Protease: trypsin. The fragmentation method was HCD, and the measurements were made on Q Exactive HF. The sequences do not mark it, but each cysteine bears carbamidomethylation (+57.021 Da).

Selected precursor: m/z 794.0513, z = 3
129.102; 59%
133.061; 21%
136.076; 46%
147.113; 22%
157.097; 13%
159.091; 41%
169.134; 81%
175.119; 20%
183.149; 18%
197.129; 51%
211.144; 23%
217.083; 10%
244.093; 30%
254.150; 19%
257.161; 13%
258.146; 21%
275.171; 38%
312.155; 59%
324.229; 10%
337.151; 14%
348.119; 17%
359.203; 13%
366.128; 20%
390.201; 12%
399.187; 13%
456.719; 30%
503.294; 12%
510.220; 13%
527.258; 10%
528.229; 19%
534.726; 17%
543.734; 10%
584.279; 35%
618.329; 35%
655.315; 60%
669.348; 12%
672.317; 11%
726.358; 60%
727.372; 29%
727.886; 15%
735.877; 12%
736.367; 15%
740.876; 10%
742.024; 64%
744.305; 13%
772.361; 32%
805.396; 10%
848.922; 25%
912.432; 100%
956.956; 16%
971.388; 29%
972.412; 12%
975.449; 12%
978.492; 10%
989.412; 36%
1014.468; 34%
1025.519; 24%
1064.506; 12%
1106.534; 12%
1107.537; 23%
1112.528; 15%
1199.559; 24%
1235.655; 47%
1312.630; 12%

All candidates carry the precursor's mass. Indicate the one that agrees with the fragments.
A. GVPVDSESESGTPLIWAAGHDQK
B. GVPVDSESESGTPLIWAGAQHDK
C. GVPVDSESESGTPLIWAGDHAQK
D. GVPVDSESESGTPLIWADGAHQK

Candidate A, GVPVDSESESGTPLIWAAGHDQK. Looking at matched b and y ions, we get 20 for A, 17 for B, 17 for C and 17 for D.

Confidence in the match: almost certain
Peak annotations:
* 912.432 = y8
* 169.134 = internal-VP-28
* 742.024 = y21^3
* 655.315 = y6
* 726.358 = y7
* 312.155 = internal-PVD
* 129.102 = a2
* 197.129 = internal-VP
* 1235.655 = y11
* 159.091 = immonium W
* 275.171 = y2
* 584.279 = y5
* 618.329 = y11^2
* 1014.468 = y19^2
* 456.719 = y8^2
* 244.093 = internal-DQ
* 848.922 = y16^2
* 1025.519 = y9
* 211.144 = internal-PL
* 147.113 = y1
* 258.146 = y2-17
* 528.229 = internal-PVDSE
* 254.150 = b3
* 183.149 = internal-PL-28
* 956.956 = y18^2
* 1112.528 = y21^2
* 257.161 = y2-18
* 157.097 = b2
* 399.187 = internal-PVDS
* 390.201 = y3
* 217.083 = internal-SE
* 324.229 = internal-PLI
* 740.876 = y14^2
* 527.258 = y4
* 805.396 = y15^2